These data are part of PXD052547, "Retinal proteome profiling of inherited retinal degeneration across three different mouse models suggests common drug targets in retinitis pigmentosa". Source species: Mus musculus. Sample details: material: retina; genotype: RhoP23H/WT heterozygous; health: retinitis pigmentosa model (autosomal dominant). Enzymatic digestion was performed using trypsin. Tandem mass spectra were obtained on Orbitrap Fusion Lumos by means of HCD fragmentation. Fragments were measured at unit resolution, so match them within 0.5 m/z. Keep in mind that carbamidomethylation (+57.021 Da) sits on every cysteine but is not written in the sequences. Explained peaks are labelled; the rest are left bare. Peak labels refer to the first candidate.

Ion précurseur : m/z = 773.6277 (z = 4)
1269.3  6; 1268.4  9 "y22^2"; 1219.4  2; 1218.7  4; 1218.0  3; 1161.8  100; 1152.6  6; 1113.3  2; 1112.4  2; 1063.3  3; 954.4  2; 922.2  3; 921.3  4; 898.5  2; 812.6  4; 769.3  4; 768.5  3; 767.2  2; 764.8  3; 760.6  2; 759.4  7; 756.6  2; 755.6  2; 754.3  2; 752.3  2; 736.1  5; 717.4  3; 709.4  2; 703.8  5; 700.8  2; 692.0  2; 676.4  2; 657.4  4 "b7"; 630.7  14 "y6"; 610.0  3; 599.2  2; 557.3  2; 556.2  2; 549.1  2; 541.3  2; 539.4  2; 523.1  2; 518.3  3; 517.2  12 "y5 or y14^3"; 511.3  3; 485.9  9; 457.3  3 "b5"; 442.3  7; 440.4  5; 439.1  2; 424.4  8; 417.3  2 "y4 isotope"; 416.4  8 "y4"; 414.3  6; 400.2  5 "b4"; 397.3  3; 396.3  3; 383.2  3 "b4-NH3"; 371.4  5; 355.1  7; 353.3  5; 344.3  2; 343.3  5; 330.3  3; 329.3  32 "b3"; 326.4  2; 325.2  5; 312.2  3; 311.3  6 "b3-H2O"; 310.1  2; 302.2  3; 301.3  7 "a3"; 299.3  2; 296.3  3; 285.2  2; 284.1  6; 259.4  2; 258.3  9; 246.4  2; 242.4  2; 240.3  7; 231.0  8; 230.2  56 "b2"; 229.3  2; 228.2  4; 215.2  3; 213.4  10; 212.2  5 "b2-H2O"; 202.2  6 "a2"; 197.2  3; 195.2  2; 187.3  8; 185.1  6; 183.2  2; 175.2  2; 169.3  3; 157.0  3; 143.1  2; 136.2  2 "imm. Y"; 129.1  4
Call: DNVAGVTLPVFEHYHEGTDSYELTGLAR via the M+1 peak [40%]
Measured neutral mass: 3090.482 Da (M+1 peak)